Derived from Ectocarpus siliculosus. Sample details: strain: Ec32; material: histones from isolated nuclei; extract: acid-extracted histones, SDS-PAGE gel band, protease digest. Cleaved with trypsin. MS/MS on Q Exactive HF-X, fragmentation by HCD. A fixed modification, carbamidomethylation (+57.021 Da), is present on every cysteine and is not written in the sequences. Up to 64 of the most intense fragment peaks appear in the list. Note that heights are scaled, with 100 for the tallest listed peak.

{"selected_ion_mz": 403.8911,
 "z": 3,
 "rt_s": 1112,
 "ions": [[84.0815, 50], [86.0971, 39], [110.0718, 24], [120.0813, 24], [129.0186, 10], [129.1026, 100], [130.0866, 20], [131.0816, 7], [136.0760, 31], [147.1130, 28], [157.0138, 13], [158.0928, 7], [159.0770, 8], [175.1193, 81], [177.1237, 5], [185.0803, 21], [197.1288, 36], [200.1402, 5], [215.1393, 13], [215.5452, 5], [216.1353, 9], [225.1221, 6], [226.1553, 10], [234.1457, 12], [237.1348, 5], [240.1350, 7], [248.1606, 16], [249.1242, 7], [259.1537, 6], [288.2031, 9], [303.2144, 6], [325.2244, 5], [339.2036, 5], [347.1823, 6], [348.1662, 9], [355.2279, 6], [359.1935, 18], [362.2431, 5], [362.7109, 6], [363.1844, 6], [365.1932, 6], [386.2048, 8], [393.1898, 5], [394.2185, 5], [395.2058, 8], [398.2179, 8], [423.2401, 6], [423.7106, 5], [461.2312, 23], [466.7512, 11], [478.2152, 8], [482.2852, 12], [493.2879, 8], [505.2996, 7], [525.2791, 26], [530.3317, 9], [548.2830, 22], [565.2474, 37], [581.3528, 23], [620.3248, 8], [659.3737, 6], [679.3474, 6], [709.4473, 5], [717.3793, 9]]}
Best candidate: KQVHPDTGISK
Chance of being right: 99%
Mass error: +0.1 ppm
Protein: Histone H2B (Esi_0037_0094, D7FWI8)
Location: 38-48
Termini: one end was not made by the enzyme
Residues whose order the peaks leave open: K1-H4, T7-I9
Fragment ions:
imm K-NH3	84.0815
imm L/I	86.0971
imm H	110.0718
y(1)-H2O	129.1026
y(1)-NH3	130.0866
y(1)	147.1130
y(2)-H2O	216.1353
y(2)	234.1457
b(2)-NH3	240.1350
b(3)-NH3	339.2036
y(7)++	359.1935
int. QVH	365.1932
precursor-NH3+++	398.2179
b(8)-NH3++	423.7106
b(4)	493.2879
y(5)	505.2996
y(6)	620.3248
y(7)	717.3793